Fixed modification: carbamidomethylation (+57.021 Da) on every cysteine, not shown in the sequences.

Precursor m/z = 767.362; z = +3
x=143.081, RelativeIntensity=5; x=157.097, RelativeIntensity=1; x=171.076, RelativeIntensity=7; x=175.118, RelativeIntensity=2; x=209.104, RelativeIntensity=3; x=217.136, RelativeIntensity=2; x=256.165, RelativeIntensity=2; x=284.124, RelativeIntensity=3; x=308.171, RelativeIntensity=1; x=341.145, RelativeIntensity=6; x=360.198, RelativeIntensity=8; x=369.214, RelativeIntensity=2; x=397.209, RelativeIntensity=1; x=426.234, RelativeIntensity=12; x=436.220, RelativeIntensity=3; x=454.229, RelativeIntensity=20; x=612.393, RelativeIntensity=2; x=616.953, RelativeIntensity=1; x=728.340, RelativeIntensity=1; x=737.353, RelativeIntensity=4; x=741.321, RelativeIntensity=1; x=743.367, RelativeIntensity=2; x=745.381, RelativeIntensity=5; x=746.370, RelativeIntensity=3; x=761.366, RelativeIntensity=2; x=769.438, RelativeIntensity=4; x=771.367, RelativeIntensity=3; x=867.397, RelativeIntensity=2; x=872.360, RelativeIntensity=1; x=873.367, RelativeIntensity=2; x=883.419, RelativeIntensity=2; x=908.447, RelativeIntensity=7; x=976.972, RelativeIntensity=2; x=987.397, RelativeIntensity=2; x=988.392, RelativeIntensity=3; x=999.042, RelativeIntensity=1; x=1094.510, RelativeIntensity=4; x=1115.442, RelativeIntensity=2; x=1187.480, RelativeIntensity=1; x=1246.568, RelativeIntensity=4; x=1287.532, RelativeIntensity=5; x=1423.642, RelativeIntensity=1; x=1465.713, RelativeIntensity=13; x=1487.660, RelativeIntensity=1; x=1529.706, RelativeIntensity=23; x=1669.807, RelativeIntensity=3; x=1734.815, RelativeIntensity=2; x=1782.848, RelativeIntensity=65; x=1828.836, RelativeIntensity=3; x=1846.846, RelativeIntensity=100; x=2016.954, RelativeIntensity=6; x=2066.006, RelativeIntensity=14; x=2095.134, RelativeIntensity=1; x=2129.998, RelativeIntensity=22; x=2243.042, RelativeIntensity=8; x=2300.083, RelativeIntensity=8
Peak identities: {"y1+": 175.118, "y3+": 360.198, "y15+": 1529.706, "y17++": 867.397, "y18+": 1846.846, "y20+": 2016.954, "y21+": 2129.998, "y22+": 2243.042, "b2+": 171.076, "b3+": 284.124, "b4+": 341.145, "b5+": 454.229, "b8+": 771.367, "y15-CH4SO+": 1465.713, "y17-CH4SO+": 1669.807, "y18-CH4SO+": 1782.848, "y18-H2O+": 1828.836, "y21-CH4SO+": 2066.006, "b5-H2O+": 436.220, "a2+": 143.081, "a5+": 426.234, "a8+": 743.367, "P(+15.99)P(+15.99)GL internal": 397.209}
Best hit: GP(+15.99)P(+15.99)GLP(+15.99)GFP(+15.99)GSP(+15.99)GPM(+15.99)GIRGDQGR (outside chance); GP(+15.99)P(+15.99)GLP(+15.99)GFP(+15.99)GSP(+15.99)GP(+15.99)MGIRGDQGR (outside chance)
The peaks do not settle the modification site.

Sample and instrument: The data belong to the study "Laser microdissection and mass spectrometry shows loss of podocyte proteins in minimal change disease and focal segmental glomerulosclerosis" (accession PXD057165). Sample from Homo sapiens. Recorded for this sample: material: kidney glomeruli (laser-microdissected, FFPE biopsy); clinical group: minimal change disease. enzyme=trypsin. These spectra were measured on Q Exactive.